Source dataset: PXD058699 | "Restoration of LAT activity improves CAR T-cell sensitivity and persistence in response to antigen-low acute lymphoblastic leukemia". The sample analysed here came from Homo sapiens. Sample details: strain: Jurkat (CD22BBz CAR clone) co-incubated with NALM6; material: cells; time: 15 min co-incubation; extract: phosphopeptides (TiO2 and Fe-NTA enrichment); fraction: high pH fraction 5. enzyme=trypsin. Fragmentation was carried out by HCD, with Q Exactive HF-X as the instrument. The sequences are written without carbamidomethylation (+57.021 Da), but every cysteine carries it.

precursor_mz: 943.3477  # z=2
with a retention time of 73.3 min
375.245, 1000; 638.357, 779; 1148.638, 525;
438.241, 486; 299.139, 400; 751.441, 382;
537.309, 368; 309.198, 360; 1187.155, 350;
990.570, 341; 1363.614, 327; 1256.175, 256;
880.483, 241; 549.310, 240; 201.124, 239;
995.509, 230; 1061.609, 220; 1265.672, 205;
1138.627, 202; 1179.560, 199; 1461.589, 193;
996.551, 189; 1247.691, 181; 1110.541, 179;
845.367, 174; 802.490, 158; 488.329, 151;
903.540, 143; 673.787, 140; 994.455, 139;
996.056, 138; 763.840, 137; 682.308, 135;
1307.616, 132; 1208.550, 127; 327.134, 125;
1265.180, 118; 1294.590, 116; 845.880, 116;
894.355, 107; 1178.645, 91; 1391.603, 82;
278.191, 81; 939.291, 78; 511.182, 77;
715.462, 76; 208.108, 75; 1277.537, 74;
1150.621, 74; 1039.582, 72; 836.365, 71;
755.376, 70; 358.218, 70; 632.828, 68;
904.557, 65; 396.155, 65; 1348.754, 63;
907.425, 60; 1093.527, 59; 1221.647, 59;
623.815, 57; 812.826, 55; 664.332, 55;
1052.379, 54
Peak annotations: y2 +QR(+6) (309.20) | y3 +E (438.24) | y4 +V (537.31) | y5 +T (638.36) | y6 +L (751.44) | y7 +E (880.48) | y8 +D (995.51) | y9 +D (1110.54) | y10 +S(ph) (1277.54) | b2 +YY (327.13) | y10-H3PO4 (1179.56) | y11-H3PO4 (1294.59) | y12-H3PO4 (1461.59) | y13-H3PO4^2+ (812.83) | b3-H3PO4 (396.16) | b4-H3PO4 (511.18) | a2 (299.14) | prec-H3PO4^2+ (894.36)
Proposed peptide: YYS(ph)DS(ph)DDELTVEQR(+6)
Chance of being right: 0.99
Next best: n/a
Modifications: phosphorylation on S3, phosphorylation on S5 and a heavy SILAC label on R14 | Theoretical neutral mass: 1884.6799 Da | Error: +0.5 ppm | Share of listed intensity explained: 37% | Cleavages seen: 10 of 13